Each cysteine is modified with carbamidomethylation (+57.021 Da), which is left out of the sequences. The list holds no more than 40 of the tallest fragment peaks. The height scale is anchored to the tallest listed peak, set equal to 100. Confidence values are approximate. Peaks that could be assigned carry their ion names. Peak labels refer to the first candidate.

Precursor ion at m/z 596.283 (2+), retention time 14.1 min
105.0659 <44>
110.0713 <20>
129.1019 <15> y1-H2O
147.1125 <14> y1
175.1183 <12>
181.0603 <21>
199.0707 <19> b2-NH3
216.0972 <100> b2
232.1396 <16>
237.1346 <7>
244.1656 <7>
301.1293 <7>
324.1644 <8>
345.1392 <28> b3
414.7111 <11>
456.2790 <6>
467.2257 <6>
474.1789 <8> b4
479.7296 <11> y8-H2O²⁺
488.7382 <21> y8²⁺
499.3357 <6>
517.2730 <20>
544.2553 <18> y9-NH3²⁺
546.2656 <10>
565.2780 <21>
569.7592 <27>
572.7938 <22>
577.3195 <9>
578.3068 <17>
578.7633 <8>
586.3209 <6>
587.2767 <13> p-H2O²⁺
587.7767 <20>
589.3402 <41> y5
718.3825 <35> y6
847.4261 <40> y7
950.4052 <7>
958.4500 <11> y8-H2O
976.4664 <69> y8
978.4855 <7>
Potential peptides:
  SQEEEGTQRK (confidence 99%)
PTMs: none
Formula: C46H78N16O21
Monoisotopic mass: 1190.5527 Da
Share of listed intensity explained: 56%
Cleavages seen: 5 of 9
Protein: Unconventional myosin-Vc (MYO5C, Q9NQX4)
Protein positions: 1253-1262
Protein's organism: Homo sapiens
Residues the ladder does not order: S1-Q2, G6-R9

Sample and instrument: Taxonomy: Homo sapiens. Conditions of this sample: material: primary fallopian tube epithelial cells. Protease used: trypsin. Peptides were fragmented with HCD.